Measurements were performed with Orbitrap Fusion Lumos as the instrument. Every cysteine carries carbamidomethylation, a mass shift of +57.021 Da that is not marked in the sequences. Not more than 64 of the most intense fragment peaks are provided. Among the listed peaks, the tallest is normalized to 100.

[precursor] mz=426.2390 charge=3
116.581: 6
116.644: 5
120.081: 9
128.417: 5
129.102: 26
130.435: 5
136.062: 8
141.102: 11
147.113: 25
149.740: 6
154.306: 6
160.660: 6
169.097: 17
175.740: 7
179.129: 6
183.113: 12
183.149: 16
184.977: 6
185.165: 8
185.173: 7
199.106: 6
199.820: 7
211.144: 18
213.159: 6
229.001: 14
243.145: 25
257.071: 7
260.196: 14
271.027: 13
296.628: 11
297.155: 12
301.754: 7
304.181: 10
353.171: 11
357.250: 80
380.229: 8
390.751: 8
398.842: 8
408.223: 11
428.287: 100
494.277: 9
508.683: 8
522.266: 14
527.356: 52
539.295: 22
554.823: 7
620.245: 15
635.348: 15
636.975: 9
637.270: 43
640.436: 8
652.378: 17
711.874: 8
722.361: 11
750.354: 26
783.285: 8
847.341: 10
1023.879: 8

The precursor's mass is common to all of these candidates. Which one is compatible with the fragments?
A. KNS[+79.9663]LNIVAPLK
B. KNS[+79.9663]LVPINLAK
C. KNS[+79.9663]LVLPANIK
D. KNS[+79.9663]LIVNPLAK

A, namely KNS[+79.9663]LNIVAPLK. Matched b and y ions: 10 for A, 2 for B, 3 for C and 3 for D.

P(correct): 99%
Peak labels:
- y(4), 428.29
- y(3), 357.25
- y(5), 527.36
- b(5), 637.27
- b(6), 750.35
- y(1)-H2O, 129.10
- b(2), 243.15
- y(1), 147.11
- b(5)-H3PO4, 539.30
- PL internal, 211.14
- b(6)-H3PO4, 652.38
- AP internal, 169.10
- PL-CO internal, 183.15
- b(5)-NH3, 620.25
- y(2), 260.20
- a(6), 722.36
- AP-CO internal, 141.10
- IV-CO internal, 185.17
- y(6), 640.44
- y(3)++, 179.13
- IV internal, 213.16